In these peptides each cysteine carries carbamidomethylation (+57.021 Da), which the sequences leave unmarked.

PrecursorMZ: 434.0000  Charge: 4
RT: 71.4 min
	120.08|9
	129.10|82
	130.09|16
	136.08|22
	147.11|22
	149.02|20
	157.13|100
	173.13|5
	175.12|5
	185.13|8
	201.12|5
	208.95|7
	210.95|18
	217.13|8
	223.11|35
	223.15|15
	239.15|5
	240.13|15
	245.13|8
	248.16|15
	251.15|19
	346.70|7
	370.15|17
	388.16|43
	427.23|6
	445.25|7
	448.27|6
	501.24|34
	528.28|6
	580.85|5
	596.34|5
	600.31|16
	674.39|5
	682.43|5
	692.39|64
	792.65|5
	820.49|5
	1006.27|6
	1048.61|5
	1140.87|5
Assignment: AISYHLVQKPFSLTK selected as M+1 (probable)
Mods: none
Share of listed intensity explained: 76%
Cleavages seen: 7 of 14
Protein: FAST kinase domain-containing protein 4 (TBRG4, Q969Z0)
Measured neutral mass: 1731.971 Da (M+1 peak)
Order not shown by the fragments: A1-I2, S3-H5, L6-Q8, P10-F11, S12-L13
Interpreted peaks: 120.08 imm F, 129.10 y1-H2O, 130.09 y1-NH3, 136.08 imm Y, 147.11 y1, 157.13 a2, 173.13 internal IS-CO, 185.13 b2, 201.12 internal IS, 217.13 internal PF-CO, 223.15 internal HL-CO, 245.13 internal PF, 248.16 y2, 251.15 internal HL, 346.70 y6^2+, 370.15 internal SYH-H2O, 388.16 internal SYH, 445.25 internal PFSL, 448.27 y4, 501.24 internal ISYH, 580.85 y10^2+, 674.39 y6-H2O, 692.39 y6, 820.49 y7

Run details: The sample was taken from Homo sapiens. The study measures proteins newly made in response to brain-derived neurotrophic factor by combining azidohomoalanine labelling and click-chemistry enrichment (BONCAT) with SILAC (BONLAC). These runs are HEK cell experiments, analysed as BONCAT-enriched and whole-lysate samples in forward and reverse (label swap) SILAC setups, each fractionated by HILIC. The sample: material: cultured cells; fraction: HILIC fraction 11. The protein sample was treated with trypsin for digestion. Frag. method: HCD.